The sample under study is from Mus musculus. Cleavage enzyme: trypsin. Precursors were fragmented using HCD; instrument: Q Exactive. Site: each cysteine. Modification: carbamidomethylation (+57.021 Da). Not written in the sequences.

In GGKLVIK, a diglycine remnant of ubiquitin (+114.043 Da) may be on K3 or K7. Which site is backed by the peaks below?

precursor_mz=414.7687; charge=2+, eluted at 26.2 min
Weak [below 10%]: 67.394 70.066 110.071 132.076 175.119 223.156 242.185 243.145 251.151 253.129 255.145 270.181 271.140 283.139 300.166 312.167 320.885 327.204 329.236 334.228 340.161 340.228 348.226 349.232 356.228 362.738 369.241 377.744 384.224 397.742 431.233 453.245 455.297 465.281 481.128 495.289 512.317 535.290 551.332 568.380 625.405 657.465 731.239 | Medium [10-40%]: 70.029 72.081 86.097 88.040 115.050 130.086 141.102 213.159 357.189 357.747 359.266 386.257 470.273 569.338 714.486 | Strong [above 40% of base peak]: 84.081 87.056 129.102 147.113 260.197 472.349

The ion evidence from y1 at 147.113, y2 at 260.197 and y4 at 472.349 matches a modified K3 and not a modification on K7. Localized to K3: GGK(gg)LVIK.

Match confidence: 0.99
Interpreted peaks: y1 at 147.113; y2 at 260.197; y3 at 359.266; y4 at 472.349; y5 at 714.486; y5^2 at 357.747; y6^2 at 386.257; b2 at 115.050; b3 at 357.189; b4 at 470.273; b5 at 569.338; y1-H2O at 129.102; y1-NH3 at 130.086; y2-H2O at 242.185; y5-NH3^2 at 349.232; y6-NH3^2 at 377.744; b3-NH3 at 340.161; b4-NH3 at 453.245; b5-H2O at 551.332; a2 at 87.056; internal-LV at 213.159; internal-GK(gg) at 300.166; internal-K(gg)L at 356.228; internal-K(gg)LV at 455.297; internal-GK(gg)LV at 512.317; internal-K(gg)LVI at 568.380; V immonium at 72.081; K-NH3 immonium at 84.081; L/I immonium at 86.097